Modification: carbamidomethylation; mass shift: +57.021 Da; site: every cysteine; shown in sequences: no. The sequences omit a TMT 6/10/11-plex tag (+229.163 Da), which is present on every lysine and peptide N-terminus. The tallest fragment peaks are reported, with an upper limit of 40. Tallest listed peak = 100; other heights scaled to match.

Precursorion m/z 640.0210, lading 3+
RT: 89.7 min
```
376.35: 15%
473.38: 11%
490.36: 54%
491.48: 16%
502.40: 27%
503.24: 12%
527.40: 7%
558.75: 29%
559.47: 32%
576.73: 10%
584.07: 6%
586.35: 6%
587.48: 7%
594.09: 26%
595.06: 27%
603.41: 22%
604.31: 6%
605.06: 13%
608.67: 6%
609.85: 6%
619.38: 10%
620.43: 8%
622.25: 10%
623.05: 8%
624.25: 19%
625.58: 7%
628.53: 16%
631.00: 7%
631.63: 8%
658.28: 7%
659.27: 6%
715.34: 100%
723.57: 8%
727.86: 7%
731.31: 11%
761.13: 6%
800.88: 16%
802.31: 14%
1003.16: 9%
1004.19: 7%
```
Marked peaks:
376.35  y1+
490.36  y2+
603.41  y3+
731.31  y4+
802.31  y5+
761.13  b4+
502.40  b6++
558.75  b7++
594.09  b8++
658.28  b9++
715.34  b10++
586.35  y3-NH3+
491.48  y2+ iso1
Best hit: CELENQIAQLNK
Reliability: 0.99
Close rivals: none
PTMs: only the fixed ones
Explained intensity: 54%
Bond coverage: 7 of 11
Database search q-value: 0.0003
Organism: Homo sapiens

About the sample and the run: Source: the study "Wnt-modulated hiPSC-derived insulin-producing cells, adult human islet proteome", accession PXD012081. Sampled organism(s): Homo sapiens. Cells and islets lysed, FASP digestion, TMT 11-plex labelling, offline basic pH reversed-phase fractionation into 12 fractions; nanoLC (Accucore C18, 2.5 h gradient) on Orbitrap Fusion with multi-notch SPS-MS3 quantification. Sample conditions: run type: fraction series; material: hiPSC-derived pancreatic endocrine cells and adult pancreatic islets (mixed in TMT pool); extract: basic pH reversed-phase peptide fraction. Proteins were cut into peptides with trypsin. Fragmentation: CID; instrument: Orbitrap Fusion. Fragments were measured at unit resolution, so match them within 0.5 m/z.